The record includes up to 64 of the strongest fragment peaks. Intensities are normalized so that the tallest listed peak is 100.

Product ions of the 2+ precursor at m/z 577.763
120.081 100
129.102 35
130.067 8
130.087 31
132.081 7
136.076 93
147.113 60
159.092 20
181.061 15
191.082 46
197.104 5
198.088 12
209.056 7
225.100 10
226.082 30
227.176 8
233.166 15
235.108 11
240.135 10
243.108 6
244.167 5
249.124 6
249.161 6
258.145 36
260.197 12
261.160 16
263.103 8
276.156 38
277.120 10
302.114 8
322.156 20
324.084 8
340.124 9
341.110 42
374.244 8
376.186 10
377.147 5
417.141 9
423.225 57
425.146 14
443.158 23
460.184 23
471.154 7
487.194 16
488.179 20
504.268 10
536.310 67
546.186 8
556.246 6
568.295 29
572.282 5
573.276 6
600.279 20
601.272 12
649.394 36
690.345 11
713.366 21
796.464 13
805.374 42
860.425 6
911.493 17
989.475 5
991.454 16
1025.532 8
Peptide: YWDWDELK [99%]
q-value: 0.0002
Fragment annotation:
y1-H2O: 129.102
y1-NH3: 130.087
immonium Y: 136.076
y1: 147.113
immonium W: 159.092
y2: 260.197
a2: 322.156
internal DWD: 417.141
y4: 504.268
internal DWDE: 546.186
y5: 690.345
y6: 805.374
y7: 991.454

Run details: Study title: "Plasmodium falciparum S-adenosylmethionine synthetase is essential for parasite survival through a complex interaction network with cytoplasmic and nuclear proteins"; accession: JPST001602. Experimental condition: organism: Plasmodium falciparum; strain: NF54; extract: streptavidin pull-down of biotinylated proteins; method: nanoLC-MS/MS Orbitrap Exploris 480 DDA positive mode. Digested with trypsin. Fragmentation was done with HCD.